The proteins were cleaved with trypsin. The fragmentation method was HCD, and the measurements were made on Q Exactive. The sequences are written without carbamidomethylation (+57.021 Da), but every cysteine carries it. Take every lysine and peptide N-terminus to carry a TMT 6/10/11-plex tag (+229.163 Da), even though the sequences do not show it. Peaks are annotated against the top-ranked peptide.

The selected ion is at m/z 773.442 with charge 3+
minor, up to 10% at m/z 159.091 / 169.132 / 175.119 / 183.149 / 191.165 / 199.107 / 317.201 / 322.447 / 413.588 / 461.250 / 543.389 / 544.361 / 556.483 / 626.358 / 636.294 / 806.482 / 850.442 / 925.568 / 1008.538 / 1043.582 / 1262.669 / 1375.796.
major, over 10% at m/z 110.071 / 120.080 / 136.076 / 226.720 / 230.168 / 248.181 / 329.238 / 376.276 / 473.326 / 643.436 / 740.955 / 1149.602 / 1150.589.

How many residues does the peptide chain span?
17 residues in total.

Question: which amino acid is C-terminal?
Lysine [K].

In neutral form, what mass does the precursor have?
The calculation (m/z − 1.00728) × 3 returns 2317.304 Da.

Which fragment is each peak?
m/z 376.276: y1+
m/z 473.326: y2+
m/z 544.361: y3+
m/z 643.436: y4+
m/z 806.482: y5+
m/z 329.238: b1+
m/z 850.442: b6+
m/z 1149.602: b9+
m/z 1262.669: b10+
m/z 1375.796: b11+
m/z 110.071: immonium H
m/z 136.076: immonium Y
m/z 230.168: whole tag
m/z 1150.589: b9+ iso1

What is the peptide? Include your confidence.
VYTAGEAIDLLHYVAPK - almost certain, 99%

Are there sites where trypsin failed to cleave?
None.

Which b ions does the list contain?
b1, b6, b9, b10 and b11.